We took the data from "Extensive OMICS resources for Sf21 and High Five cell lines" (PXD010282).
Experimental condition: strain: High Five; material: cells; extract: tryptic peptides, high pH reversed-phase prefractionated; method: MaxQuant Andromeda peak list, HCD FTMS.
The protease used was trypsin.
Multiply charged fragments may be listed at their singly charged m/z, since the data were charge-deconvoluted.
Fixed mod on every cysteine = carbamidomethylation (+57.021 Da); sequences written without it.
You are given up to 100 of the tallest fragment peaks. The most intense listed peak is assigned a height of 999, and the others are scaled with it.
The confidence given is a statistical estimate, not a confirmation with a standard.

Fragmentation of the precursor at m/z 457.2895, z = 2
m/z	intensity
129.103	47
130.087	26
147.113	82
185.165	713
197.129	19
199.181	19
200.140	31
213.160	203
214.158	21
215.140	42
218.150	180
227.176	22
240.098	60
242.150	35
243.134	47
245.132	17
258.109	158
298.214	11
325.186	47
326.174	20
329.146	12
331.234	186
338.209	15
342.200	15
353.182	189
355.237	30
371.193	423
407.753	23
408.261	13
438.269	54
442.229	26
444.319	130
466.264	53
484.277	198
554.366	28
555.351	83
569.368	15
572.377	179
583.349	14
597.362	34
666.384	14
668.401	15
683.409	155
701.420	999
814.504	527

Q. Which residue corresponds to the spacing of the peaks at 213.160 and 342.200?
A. The gap equals 129.040 and corresponds to glutamate (E), which has a residue mass of 129.043.

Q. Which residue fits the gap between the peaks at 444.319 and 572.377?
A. The separation is 128.058, consistent with glutamine (Q) at residue mass 128.059.

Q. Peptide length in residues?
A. Number of residues: 8.

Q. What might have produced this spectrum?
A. {"VLEQLIAK": "almost certain"}

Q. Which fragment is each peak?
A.
m/z 147.113: y1
m/z 218.150: y2
m/z 331.234: y3
m/z 444.319: y4
m/z 572.377: y5
m/z 701.420: y6
m/z 814.504: y7
m/z 407.753: y7^2
m/z 213.160: b2
m/z 342.200: b3
m/z 583.349: b5
m/z 129.103: y1-18
m/z 130.087: y1-17
m/z 200.140: y2-18
m/z 555.351: y5-17
m/z 683.409: y6-18
m/z 185.165: a2
m/z 199.181: int(LI-28)
m/z 215.140: int(LE-28)
m/z 227.176: int(LI)
m/z 240.098: int(EQ-18)
m/z 242.150: int(QL)
m/z 243.134: int(LE)
m/z 258.109: int(EQ)
m/z 298.214: int(LIA)
m/z 353.182: int(LEQ-18)
m/z 355.237: int(QLI)
m/z 371.193: int(LEQ)
m/z 484.277: int(LEQL)

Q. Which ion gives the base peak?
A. Peak m/z 701.420 -> y6: the last 6 residues (EQLIAK), charge 1+.

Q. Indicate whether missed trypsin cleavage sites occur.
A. Missed cleavages: none.

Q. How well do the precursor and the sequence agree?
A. Calc. m/z 457.2895, error 0.0 ppm.

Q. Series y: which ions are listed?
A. y1, y2, y3, y4, y5, y6 and y7.